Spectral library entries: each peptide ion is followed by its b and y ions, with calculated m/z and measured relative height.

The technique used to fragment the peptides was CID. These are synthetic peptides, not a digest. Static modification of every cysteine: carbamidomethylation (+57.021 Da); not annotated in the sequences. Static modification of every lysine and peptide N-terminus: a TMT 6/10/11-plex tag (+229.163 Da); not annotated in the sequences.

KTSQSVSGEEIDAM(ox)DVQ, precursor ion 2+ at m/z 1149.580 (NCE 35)
(587.428 | 2) b1
(681.885 | 4) b9 2+
(688.476 | 1) b2
(746.406 | 22) b10 2+
(775.508 | 1) b3
(802.948 | 15) b11 2+
(807.355 | 1) y7
(860.462 | 85) b12 2+
(895.980 | 25) b13 2+
(903.566 | 6) b4
(936.398 | 1) y8
(969.498 | 19) b14 2+
(990.598 | 4) b5
(1027.012 | 100) b15 2+
(1076.546 | 74) b16 2+
(1089.667 | 15) b6
(1122.462 | 2) y10
(1176.699 | 6) b7
(1233.720 | 2) b8
(1362.763 | 9) b9
(1491.806 | 8) b10
(1523.653 | 1) y14
(1604.890 | 12) b11
(1610.685 | 1) y15
(1719.917 | 10) b12
(1790.954 | 2) b13

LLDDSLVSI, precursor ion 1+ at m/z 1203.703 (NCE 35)
(343.254 | 1) b1
(456.338 | 4) b2
(571.365 | 23) b3
(686.392 | 50) b4
(773.424 | 25) b5
(886.508 | 66) b6
(985.577 | 100) b7
(1072.609 | 33) b8

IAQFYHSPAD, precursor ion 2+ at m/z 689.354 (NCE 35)
(302.135 | 28) y3
(343.254 | 3) b1
(389.167 | 17) y4
(414.291 | 3) b2
(495.274 | 33) b6 2+
(526.226 | 10) y5
(538.790 | 100) b7 2+
(542.350 | 11) b3
(587.316 | 9) b8 2+
(622.835 | 47) b9 2+
(836.357 | 2) y7
(852.482 | 34) b5
(989.541 | 33) b6
(1035.453 | 3) y9
(1076.573 | 66) b7

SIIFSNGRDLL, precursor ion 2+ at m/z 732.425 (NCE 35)
(317.202 | 17) b1
(430.286 | 21) b2
(543.370 | 32) b3
(552.822 | 28) b8 2+
(573.336 | 9) y5
(574.327 | 13) y10 2+
(610.335 | 100) b9 2+
(666.877 | 49) b10 2+
(687.378 | 6) y6
(690.439 | 23) b4
(774.410 | 15) y7
(777.471 | 9) b5
(891.514 | 9) b6
(921.479 | 32) y8
(948.535 | 4) b7
(1034.563 | 28) y9
(1147.647 | 15) y10

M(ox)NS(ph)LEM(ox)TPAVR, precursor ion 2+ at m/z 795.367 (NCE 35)
(274.187 | 7) y2
(345.224 | 5) y3
(345.684 | 3) y6 2+
(377.206 | 23) b1
(442.277 | 97) y4
(491.249 | 12) b2
(543.325 | 45) y5
(550.246 | 3) y9 2+
(607.268 | 18) y10 2+
(658.247 | 9) b3
(690.360 | 66) y6
(771.331 | 24) b4
(819.403 | 32) y7
(900.374 | 48) b5
(932.487 | 100) y8
(1047.409 | 24) b6
(1099.485 | 11) y9
(1148.457 | 11) b7
(1213.528 | 16) y10
(1245.509 | 3) b8
(1316.547 | 8) b9
(1415.615 | 30) b10

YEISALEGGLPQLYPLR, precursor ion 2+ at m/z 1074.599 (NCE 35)
(385.256 | 8) y3
(393.234 | 8) b1
(522.276 | 62) b2
(548.319 | 10) y4
(635.360 | 33) b3
(661.403 | 6) y5
(678.388 | 2) y12 2+
(722.392 | 38) b4
(789.462 | 3) y6
(793.429 | 48) b5
(878.486 | 5) y16 2+
(886.515 | 86) y7
(906.513 | 46) b6
(999.599 | 11) y8
(1035.556 | 46) b7
(1056.620 | 9) y9
(1092.578 | 15) b8
(1113.641 | 100) y10
(1149.599 | 46) b9
(1242.684 | 59) y11
(1262.683 | 72) b10
(1355.768 | 45) y12
(1359.736 | 2) b11
(1426.805 | 33) y13
(1487.794 | 6) b12
(1513.837 | 67) y14
(1600.878 | 8) b13
(1626.921 | 29) y15
(1755.964 | 18) y16
(1763.942 | 12) b14
(1974.078 | 4) b16